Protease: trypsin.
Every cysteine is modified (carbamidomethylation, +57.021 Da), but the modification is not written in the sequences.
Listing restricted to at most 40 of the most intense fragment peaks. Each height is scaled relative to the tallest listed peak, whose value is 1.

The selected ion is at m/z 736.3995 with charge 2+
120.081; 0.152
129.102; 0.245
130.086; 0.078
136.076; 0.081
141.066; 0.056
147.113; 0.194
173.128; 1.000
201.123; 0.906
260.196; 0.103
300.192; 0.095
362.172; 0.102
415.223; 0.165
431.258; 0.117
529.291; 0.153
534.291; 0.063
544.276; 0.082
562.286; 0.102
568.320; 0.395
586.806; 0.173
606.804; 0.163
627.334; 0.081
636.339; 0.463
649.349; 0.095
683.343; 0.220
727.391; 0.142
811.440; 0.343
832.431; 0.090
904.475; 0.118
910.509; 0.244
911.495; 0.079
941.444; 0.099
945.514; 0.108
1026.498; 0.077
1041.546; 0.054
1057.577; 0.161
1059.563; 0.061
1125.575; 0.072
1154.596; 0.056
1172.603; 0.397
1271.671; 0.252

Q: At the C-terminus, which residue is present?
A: K, lysine.

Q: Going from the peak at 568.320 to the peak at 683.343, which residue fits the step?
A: The gap equals 115.023 and corresponds to aspartate (D), which has a residue mass of 115.027.

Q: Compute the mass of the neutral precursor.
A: The expression (m/z − 1.00728) × 2 evaluates to 1470.784 Da.

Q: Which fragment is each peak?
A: 147.113: y1+ +K | 260.196: y2+ +I | 431.258: y4+ +GN | 568.320: y5+ +H | 683.343: y6+ +D | 811.440: y7+ +K | 910.509: y8+ +V | 1057.577: y9+ +F | 529.291: y9++ | 1172.603: y10+ +D | 586.806: y10++ | 1271.671: y11+ +V | 636.339: y11++ | 201.123: b2+ +SI | 300.192: b3+ +V | 562.286: b5+ +DF | 904.475: b8+ +VKD | 606.804: b11++ +HGN | 129.102: y1-H2O+ | 130.086: y1-NH3+ | 1154.596: y10-H2O+ | 627.334: y11-H2O++ | 544.276: b5-H2O+ | 173.128: a2+ | 534.291: a5+ | 727.391: parent-H2O++ | 362.172: VDF internal | 120.081: imm. F

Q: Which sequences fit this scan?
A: SIVDFVKDHGNIK - 0.99

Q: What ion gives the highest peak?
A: m/z: 173.128 | Ion: a2+ | Description: the first 2 residues (SI), charge 1+, minus CO

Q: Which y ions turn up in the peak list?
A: y1, y2, y4, y5, y6, y7, y8, y9, y10 and y11.

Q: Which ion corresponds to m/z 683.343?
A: m/z 683.343 = y6+; the last 6 residues (DHGNIK), charge 1+.

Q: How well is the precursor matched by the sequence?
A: Theoretical m/z = 736.3988, thus error = +0.9 ppm.